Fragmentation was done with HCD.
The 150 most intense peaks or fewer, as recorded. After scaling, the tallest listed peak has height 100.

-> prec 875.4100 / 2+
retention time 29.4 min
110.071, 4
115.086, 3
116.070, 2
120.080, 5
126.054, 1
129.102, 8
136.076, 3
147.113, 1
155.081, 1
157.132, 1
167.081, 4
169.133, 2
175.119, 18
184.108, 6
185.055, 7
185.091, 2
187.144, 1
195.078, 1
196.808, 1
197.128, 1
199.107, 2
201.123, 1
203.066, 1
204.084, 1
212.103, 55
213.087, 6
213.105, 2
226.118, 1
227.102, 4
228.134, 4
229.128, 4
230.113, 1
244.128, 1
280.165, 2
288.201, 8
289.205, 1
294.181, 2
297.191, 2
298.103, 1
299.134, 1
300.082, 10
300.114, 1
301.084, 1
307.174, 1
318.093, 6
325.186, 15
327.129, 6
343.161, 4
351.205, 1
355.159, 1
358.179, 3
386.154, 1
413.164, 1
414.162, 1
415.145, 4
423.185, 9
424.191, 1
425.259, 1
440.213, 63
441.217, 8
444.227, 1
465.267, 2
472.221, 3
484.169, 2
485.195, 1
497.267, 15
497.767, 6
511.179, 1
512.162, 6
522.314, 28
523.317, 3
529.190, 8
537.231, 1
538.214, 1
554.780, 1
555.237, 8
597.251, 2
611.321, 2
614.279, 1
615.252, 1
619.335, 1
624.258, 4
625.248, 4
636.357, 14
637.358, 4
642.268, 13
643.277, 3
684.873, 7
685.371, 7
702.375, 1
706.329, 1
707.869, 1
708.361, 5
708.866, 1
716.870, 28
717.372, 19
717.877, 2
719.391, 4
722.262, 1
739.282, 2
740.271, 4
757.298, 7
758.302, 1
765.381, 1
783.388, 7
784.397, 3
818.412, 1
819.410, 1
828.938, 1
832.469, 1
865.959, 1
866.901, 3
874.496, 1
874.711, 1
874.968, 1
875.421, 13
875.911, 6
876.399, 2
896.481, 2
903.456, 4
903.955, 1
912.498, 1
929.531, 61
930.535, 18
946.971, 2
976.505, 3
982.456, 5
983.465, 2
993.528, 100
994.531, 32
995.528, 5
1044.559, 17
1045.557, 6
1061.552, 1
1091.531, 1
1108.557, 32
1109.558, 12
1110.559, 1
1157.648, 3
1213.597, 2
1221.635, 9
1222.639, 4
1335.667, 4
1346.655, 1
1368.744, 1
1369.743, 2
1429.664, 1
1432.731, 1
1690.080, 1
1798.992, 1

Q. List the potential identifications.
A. DSDPNLDPLM[Oxidation]NPHIR - high

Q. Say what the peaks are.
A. immonium H 110.071 | y1 175.119 | int(PN-CO) 184.108 | b2-H2O 185.055 | int(DP-CO) 185.091 | b2 203.066 | int(PN) 212.103 | int(DP) 213.087 | int(PN) 13C 213.105 | int(NL) 228.134 | y2 288.201 | y2 13C 289.205 | b3-H2O 300.082 | b3-H2O 13C 301.084 | b3 318.093 | int(PNL) 325.186 | int(DPN) 327.129 | int(NLD) 343.161 | int(PLM[Oxidation]) 358.179 | int(SDPN) 414.162 | b4 415.145 | y3 425.259 | int(DPNL) 440.213 | int(DPNL) 13C 441.217 | y8-CH4SO(2+) 465.267 | int(PLM[Oxidation]N) 472.221 | y8(2+) 497.267 | y8(2+) 13C 497.767 | b5-H2O 511.179 | b5-NH3 512.162 | y4 522.314 | y4 13C 523.317 | b5 529.190 | y9(2+) 554.780 | y10(2+) 611.321 | a6 614.279 | y5-NH3 619.335 | b6-H2O 624.258 | b6-NH3 625.248 | y5 636.357 | y5 13C 637.358 | b6 642.268 | b6 13C 643.277 | y12-CH4SO(2+) 684.873 | y12-CH4SO(2+) 13C 685.371 | int(PLM[Oxidation]NPH) 706.329 | y12-H2O(2+) 707.869 | y12-NH3(2+) 708.361 | y12-NH3(2+) 13C 708.866 | y12(2+) 716.870 | y12(2+) 13C 717.372 | y12(2+) 13C2 717.877 | y6-CH4SO 719.391 | b7-H2O 739.282 | b7-NH3 740.271 | b7 757.298 | b7 13C 758.302 | y13-H2O(2+) 765.381 | y6 783.388 | y6 13C 784.397 | precursor-NH3(2+) 866.901 | y7 896.481 | y8-CH4SO 929.531 | y8-CH4SO 13C 930.535 | y8-NH3 976.505 | y8 993.528 | y8 13C 994.531 | y8 13C2 995.528 | y9-CH4SO 1044.559 | y9-CH4SO 13C 1045.557 | y9-NH3 1091.531 | y9 1108.557 | y9 13C 1109.558 | y9 13C2 1110.559 | y10 1221.635 | y10 13C 1222.639 | y11 1335.667 | y12 1432.731

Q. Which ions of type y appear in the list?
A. y1, y2, y3, y4, y5, y6, y7, y8, y9, y10, y11 and y12.

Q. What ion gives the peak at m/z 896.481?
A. What appears at m/z 896.481 is y7, namely the last 7 residues (LMNPHIR), charge 1+.

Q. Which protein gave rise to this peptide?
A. Zinc finger protein-like 1 (ZFPL1, O95159), residues 292 to 306.

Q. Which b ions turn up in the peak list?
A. b2, b3, b4, b5, b6 and b7.